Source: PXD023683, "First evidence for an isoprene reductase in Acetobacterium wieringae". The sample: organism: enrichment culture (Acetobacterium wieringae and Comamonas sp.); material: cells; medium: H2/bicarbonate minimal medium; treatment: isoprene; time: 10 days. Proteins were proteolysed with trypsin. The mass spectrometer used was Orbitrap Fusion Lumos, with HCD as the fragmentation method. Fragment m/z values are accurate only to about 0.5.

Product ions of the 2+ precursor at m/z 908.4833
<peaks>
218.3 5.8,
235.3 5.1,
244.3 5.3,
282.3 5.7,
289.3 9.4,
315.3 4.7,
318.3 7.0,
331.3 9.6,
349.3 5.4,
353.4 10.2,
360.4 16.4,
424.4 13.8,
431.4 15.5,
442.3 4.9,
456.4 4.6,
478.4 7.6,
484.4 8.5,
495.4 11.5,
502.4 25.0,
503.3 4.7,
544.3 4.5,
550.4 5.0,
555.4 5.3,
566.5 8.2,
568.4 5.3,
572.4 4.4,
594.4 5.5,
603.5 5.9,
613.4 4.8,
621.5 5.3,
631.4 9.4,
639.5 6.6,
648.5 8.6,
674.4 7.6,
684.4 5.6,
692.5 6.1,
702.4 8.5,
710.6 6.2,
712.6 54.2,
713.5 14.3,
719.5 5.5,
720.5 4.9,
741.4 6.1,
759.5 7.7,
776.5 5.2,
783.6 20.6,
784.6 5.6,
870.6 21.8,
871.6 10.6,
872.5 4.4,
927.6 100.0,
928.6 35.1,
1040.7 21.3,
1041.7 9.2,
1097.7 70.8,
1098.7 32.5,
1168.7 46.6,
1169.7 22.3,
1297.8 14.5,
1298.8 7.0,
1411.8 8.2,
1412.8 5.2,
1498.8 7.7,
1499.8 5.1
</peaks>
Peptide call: GIFSNEAGLGSAPIAAAAAK [almost certain]
Molecular formula: C80H130N22O26
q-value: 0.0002
Measured neutral mass: 1814.952 Da
Order not shown by the fragments: G1-F3, P13-I14, A19-K20
What each peak is:
<peaks>
218.3 5.8 <y2>,
235.3 5.1 <?>,
244.3 5.3 <?>,
282.3 5.7 <?>,
289.3 9.4 <y3>,
315.3 4.7 <?>,
318.3 7.0 <b3>,
331.3 9.6 <?>,
349.3 5.4 <?>,
353.4 10.2 <?>,
360.4 16.4 <y4>,
424.4 13.8 <?>,
431.4 15.5 <y5>,
442.3 4.9 <?>,
456.4 4.6 <?>,
478.4 7.6 <?>,
484.4 8.5 <y6-H2O>,
495.4 11.5 <?>,
502.4 25.0 <y6>,
503.3 4.7 <y6+i>,
544.3 4.5 <?>,
550.4 5.0 <?>,
555.4 5.3 <?>,
566.5 8.2 <?>,
568.4 5.3 <?>,
572.4 4.4 <?>,
594.4 5.5 <?>,
603.5 5.9 <?>,
613.4 4.8 <?>,
621.5 5.3 <?>,
631.4 9.4 <b6-NH3>,
639.5 6.6 <?>,
648.5 8.6 <b6>,
674.4 7.6 <?>,
684.4 5.6 <?>,
692.5 6.1 <?>,
702.4 8.5 <b7-NH3>,
710.6 6.2 <?>,
712.6 54.2 <y8>,
713.5 14.3 <y8+i>,
719.5 5.5 <b7>,
720.5 4.9 <?>,
741.4 6.1 <?>,
759.5 7.7 <b8-NH3>,
776.5 5.2 <b8>,
783.6 20.6 <y9>,
784.6 5.6 <y9+i>,
870.6 21.8 <y10>,
871.6 10.6 <?>,
872.5 4.4 <?>,
927.6 100.0 <y11>,
928.6 35.1 <y11+i>,
1040.7 21.3 <y12>,
1041.7 9.2 <y12+i>,
1097.7 70.8 <y13>,
1098.7 32.5 <y13+i>,
1168.7 46.6 <y14>,
1169.7 22.3 <y14+i>,
1297.8 14.5 <y15>,
1298.8 7.0 <y15+i>,
1411.8 8.2 <y16>,
1412.8 5.2 <y16+i>,
1498.8 7.7 <y17>,
1499.8 5.1 <y17+i>
</peaks>